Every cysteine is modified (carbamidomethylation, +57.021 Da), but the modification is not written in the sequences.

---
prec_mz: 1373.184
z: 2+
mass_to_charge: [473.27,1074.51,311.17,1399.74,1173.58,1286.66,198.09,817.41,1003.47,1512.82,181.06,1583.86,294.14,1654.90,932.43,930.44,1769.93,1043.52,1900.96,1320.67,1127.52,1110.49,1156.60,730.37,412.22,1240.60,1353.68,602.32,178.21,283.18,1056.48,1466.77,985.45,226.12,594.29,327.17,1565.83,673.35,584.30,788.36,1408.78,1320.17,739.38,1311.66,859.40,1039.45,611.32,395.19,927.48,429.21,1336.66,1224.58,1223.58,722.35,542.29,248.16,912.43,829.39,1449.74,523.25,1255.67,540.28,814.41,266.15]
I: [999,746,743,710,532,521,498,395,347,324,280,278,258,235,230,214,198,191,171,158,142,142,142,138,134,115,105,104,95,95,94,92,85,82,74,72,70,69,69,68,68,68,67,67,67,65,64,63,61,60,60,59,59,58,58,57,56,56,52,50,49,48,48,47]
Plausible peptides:
1. (ac)-NMITGAAQM(ox)DAAILLVAADSGAEPQTK (prob. 55%)
2. (ac)-NM(ox)ITGAAQMDAAILLVAADSGAEPQTK (prob. 30%)
Neutral mass: 2744.353 Da
Fragment ions (first sequence):
internal PQ: 226.12
y2: 248.16
internal PQT: 327.17
y4: 473.27
y5-H2O: 584.30
y5: 602.32
y6: 673.35
y7: 730.37
y8: 817.41
b8: 829.39
b9-CH4SO: 912.43
y9: 932.43
y10: 1003.47
y11: 1074.51
y12: 1173.58
y13: 1286.66
y14: 1399.74
y15: 1512.82
y16: 1583.86
y17: 1654.90
y18: 1769.93

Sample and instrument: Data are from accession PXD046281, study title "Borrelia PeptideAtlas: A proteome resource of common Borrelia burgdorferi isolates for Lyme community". The specimen is from Borreliella burgdorferi. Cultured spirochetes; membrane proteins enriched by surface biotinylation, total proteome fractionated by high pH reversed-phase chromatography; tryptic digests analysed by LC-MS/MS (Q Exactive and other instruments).